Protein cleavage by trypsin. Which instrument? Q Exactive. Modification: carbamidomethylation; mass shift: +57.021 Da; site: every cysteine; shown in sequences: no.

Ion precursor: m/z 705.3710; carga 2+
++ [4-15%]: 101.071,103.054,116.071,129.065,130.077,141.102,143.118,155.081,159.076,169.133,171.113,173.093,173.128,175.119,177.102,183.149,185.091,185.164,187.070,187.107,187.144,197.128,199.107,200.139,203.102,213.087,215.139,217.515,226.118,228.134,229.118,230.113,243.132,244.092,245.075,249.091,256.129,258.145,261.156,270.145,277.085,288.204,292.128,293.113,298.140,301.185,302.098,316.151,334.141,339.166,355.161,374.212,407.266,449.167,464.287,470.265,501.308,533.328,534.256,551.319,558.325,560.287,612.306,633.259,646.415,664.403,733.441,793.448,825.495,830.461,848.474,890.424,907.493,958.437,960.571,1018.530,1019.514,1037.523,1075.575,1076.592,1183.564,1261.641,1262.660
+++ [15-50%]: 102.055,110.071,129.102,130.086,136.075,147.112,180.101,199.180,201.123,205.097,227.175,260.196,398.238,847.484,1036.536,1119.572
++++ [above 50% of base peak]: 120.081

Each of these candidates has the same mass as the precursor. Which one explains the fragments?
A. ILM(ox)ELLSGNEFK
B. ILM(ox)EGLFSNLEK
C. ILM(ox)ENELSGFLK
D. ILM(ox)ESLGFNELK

ILM(ox)ENELSGFLK, choice C. Matched fragment ions of the b and y series: 6 for A, 6 for B, 12 for C and 7 for D.

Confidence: high
Assignments: 102.055 (Imm-E) | 120.081 (Imm-F) | 129.102 (y1-H2O) | 130.086 (y1-NH3) | 147.112 (y1) | 199.180 (a2) | 227.175 (b2) | 258.145 (internal-LSG) | 260.196 (y2) | 292.128 (internal-SGF) | 374.212 (b3) | 407.266 (y3) | 464.287 (y4) | 551.319 (y5) | 664.403 (y6) | 793.448 (y7) | 907.493 (y8) | 1018.530 (y9-H2O) | 1019.514 (y9-NH3) | 1036.536 (y9) | 1119.572 (y10-CH4SO) | 1183.564 (y10)